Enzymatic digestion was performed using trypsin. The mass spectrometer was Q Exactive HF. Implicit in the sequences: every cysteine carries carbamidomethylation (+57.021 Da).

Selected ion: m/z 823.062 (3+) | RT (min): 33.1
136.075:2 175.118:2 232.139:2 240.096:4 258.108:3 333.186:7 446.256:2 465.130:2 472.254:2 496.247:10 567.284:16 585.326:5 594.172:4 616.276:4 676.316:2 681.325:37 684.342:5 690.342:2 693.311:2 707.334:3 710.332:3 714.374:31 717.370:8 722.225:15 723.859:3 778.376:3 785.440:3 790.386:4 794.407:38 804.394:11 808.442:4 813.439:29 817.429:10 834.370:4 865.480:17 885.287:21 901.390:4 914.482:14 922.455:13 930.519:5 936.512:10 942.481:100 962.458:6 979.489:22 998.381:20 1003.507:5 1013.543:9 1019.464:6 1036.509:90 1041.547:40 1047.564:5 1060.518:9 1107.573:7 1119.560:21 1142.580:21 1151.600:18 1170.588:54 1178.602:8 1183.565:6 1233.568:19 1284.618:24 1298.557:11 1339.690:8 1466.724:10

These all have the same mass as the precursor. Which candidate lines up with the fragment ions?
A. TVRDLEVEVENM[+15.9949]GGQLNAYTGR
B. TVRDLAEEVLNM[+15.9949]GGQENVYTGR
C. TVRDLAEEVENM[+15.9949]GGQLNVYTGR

Answer: A
b and y ions matched in the spectrum: 15 for A, 8 for B and 9 for C.

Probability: 99%
Ions assigned: 175.118 (y1), 232.139 (y2), 333.186 (y3), 496.247 (y4), 567.284 (y5), 681.325 (y6), 794.407 (y7), 979.489 (y9), 1036.509 (y10), 585.326 (b5), 714.374 (b6), 813.439 (b7), 942.481 (b8), 1041.547 (b9), 1170.588 (b10), 962.458 (y9-NH3), 707.334 (b12-H2O^2), 785.440 (a7), 914.482 (a8), 136.075 (Y immonium)